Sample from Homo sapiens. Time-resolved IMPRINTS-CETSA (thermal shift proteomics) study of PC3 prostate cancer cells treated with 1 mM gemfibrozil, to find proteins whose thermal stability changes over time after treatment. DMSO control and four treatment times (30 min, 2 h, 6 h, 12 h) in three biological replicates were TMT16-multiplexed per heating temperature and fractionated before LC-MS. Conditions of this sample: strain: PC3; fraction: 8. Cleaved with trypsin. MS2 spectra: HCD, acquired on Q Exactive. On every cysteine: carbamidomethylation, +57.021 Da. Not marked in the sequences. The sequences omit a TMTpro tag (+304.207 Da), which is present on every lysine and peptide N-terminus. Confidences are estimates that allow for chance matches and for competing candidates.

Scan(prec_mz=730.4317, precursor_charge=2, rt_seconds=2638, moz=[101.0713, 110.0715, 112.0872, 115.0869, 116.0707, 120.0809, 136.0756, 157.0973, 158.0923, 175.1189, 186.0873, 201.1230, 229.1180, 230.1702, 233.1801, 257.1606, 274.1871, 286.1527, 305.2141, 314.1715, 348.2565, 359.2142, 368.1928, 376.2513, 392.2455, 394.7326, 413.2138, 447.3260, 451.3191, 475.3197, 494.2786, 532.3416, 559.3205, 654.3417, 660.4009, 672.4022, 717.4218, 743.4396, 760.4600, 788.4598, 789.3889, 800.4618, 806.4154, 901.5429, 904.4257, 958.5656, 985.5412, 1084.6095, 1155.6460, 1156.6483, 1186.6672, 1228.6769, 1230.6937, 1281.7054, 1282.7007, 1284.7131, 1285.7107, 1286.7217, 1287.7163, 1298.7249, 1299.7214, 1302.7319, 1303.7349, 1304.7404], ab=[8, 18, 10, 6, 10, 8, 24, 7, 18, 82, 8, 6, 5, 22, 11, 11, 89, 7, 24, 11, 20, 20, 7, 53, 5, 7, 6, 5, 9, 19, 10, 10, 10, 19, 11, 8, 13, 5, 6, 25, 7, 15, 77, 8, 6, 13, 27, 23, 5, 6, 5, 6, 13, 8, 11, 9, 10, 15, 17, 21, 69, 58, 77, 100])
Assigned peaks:
101.0713 Q immonium
112.0872 R-NH3 immonium
158.0923 y1-NH3
175.1189 y1
257.1606 y2-NH3
274.1871 y2
305.2141 intact tag
348.2565 a1
376.2513 b1
447.3260 a2
475.3197 b2
532.3416 b3
559.3205 y5
660.4009 b4
672.4022 y6
717.4218 b5
743.4396 y7
760.4600 a6
788.4598 b6
800.4618 y8
901.5429 b7
958.5656 b8
985.5412 y10
1084.6095 y11
1186.6672 b10
Matches:
1. AVGQGALGVEVR (prob. 99%)
PTMs: only the fixed ones; Chemical formula: C57[13C]7H111N17[15N]2O19; Monoisotopic mass: 1458.8479 Da; Mass error: +0.6 ppm; Intensity explained: 41%; Cleavages seen: 10 of 11; Source protein: Porphobilinogen deaminase (HMBS, P08397); Protein positions: 214-225; Taxon: Homo sapiens; Peptide ends: one end was not made by the enzyme; Order not shown by the fragments: V9-E10